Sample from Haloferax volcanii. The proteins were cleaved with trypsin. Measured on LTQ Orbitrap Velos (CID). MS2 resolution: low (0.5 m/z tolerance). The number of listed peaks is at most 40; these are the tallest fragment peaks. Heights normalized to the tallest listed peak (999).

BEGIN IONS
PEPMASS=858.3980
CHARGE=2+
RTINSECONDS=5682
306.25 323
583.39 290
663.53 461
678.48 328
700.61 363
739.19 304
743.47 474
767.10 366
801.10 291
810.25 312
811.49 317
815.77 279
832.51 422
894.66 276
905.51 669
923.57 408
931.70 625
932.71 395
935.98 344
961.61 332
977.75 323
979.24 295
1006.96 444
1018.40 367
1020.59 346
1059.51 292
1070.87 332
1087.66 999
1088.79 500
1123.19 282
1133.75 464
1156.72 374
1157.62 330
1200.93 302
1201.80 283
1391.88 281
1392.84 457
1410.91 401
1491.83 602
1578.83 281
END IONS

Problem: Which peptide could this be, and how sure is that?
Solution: HSTEQIDELLEDMR, 99%

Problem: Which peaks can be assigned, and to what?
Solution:
y2 306.25
y5 663.53
y7 905.51
y8 1020.59
y9 1133.75
y12 1491.83
y13 1578.83
b5 583.39
b7 811.49
b12 1410.91
b6-H2O 678.48
b12-H2O 1392.84

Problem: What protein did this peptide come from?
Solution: Large ribosomal subunit protein uL30 (rpl30, A0A8T5CUY6), residues 141 to 154.

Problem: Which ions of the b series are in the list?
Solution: b5, b7 and b12.